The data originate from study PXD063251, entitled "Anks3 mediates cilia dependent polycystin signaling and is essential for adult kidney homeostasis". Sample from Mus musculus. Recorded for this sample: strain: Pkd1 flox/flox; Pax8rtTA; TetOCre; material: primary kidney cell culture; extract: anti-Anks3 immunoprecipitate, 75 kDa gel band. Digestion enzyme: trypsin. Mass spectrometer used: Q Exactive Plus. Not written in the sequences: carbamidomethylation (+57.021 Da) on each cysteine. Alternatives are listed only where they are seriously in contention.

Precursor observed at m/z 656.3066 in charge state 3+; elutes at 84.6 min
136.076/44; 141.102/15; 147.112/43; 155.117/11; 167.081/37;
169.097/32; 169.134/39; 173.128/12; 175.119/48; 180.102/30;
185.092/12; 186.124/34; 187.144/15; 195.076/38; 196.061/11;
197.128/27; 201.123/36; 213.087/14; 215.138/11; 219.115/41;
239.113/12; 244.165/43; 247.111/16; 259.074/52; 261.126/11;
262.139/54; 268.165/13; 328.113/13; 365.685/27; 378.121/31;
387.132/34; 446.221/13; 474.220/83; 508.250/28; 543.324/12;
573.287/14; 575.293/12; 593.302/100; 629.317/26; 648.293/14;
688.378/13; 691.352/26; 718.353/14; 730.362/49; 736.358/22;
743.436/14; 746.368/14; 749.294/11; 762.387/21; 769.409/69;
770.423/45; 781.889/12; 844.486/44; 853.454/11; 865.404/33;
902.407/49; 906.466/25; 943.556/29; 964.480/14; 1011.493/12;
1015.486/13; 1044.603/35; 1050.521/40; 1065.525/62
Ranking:
#1 EM[+15.9949]QADDELLHPVVPDDK | 99%
Formula: C83H131N21O32S; Calculated mass: 1965.8990 Da; Error: -0.5 ppm; Matched intensity: 23%; Cleavages seen: 8 of 16; Species: Mus musculus; Stretches of unproven order: E1-Q3, D5-L9, P11-V12, P14-D15
Annotation:
136.076/44 = ?; 141.102/15 = ?; 147.112/43 = y1+; 155.117/11 = ?; 167.081/37 = ?;
169.097/32 = ?; 169.134/39 = ?; 173.128/12 = ?; 175.119/48 = ?; 180.102/30 = ?;
185.092/12 = ?; 186.124/34 = ?; 187.144/15 = ?; 195.076/38 = ?; 196.061/11 = ?;
197.128/27 = ?; 201.123/36 = ?; 213.087/14 = b2-CH4SO+; 215.138/11 = ?; 219.115/41 = ?;
239.113/12 = ?; 244.165/43 = ?; 247.111/16 = ?; 259.074/52 = b2-H2O+; 261.126/11 = ?;
262.139/54 = y2+; 268.165/13 = ?; 328.113/13 = int(PDD); 365.685/27 = ?; 378.121/31 = ?;
387.132/34 = b3-H2O+; 446.221/13 = ?; 474.220/83 = y4+; 508.250/28 = ?; 543.324/12 = ?;
573.287/14 = y5+; 575.293/12 = ?; 593.302/100 = ?; 629.317/26 = ?; 648.293/14 = ?;
688.378/13 = ?; 691.352/26 = ?; 718.353/14 = ?; 730.362/49 = ?; 736.358/22 = ?;
743.436/14 = ?; 746.368/14 = y13++; 749.294/11 = ?; 762.387/21 = ?; 769.409/69 = y7+;
770.423/45 = ?; 781.889/12 = y14++; 844.486/44 = ?; 853.454/11 = ?; 865.404/33 = ?;
902.407/49 = ?; 906.466/25 = y8+; 943.556/29 = ?; 964.480/14 = ?; 1011.493/12 = ?;
1015.486/13 = ?; 1044.603/35 = ?; 1050.521/40 = ?; 1065.525/62 = ?